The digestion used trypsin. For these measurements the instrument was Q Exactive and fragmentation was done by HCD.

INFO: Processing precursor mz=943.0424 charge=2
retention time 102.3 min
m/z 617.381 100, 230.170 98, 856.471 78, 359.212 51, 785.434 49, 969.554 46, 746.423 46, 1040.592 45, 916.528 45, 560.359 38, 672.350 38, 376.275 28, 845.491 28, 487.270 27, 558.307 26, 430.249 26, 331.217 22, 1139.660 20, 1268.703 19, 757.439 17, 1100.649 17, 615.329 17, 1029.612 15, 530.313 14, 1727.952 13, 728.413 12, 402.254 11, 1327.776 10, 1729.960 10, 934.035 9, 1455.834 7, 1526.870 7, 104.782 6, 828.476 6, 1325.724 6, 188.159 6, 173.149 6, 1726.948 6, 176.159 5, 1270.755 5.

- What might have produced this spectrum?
  (+229.16)-EAGAGGLAIAVEGPSK(+229.16) - 99%

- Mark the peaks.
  [(376.275, "y1"), (560.359, "y3"), (617.381, "y4"), (746.423, "y5"), (845.491, "y6"), (916.528, "y7"), (1029.612, "y8"), (1100.649, "y9"), (1270.755, "y11"), (1327.776, "y12"), (1455.834, "y14"), (1526.870, "y15"), (359.212, "b1"), (430.249, "b2"), (487.270, "b3"), (558.307, "b4"), (615.329, "b5"), (672.350, "b6"), (785.434, "b7"), (856.471, "b8"), (969.554, "b9"), (1040.592, "b10"), (1139.660, "b11"), (1268.703, "b12"), (1325.724, "b13"), (331.217, "a1"), (402.254, "a2"), (530.313, "a4"), (757.439, "a7"), (828.476, "a8"), (934.035, "p-H2O 2+"), (230.170, "tag ion")]

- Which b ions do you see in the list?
  b1, b2, b3, b4, b5, b6, b7, b8, b9, b10, b11, b12 and b13.

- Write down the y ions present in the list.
  y1, y3, y4, y5, y6, y7, y8, y9, y11, y12, y14 and y15.

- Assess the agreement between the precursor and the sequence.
  The error is -1.0 ppm, given a calculated m/z of 943.0434.

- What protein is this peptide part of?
  Filamin-A (Flna, Q8BTM8), residues 2265 to 2280.